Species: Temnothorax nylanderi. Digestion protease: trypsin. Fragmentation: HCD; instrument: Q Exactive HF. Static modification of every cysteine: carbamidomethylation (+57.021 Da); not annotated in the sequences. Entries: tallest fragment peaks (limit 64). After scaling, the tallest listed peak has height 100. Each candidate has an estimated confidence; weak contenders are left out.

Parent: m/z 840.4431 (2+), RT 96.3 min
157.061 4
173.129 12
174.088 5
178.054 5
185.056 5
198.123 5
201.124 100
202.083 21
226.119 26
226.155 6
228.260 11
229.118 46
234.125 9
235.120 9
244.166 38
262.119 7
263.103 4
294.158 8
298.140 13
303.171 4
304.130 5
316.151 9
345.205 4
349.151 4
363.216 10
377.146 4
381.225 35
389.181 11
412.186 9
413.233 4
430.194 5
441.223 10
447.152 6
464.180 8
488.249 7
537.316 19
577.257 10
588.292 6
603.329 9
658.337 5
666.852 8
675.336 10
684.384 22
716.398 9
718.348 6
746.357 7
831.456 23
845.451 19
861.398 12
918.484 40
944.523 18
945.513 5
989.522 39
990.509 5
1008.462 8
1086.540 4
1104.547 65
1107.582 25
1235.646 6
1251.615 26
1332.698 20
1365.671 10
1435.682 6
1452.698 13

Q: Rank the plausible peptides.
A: {"SLFPQYVELANTAAR": 0.99}

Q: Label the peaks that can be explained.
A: 201.124 b2 | 1107.582 y10 | 1332.698 y12 | 845.451 y8 | 944.523 y9 | 173.129 a2 | 389.181 int. PQY | 603.329 y6 | 716.398 y7 | 666.852 y12^2 | 488.249 int. PQYV | 1235.646 y11 | 718.348 b6-H2O | 658.337 y12-NH3^2
Probably co-isolated: DLSNFDASFFGVHPK (2+), giving 229.118 b2 | 244.166 y2 | 316.151 b3 | 381.225 y3 | 430.194 b4 | 537.316 y5 | 684.384 y6 | 831.456 y7 | 918.484 y8 | 989.522 y9 | 1104.547 y10 | 1251.615 y11 | 1365.671 y12 | 1452.698 y13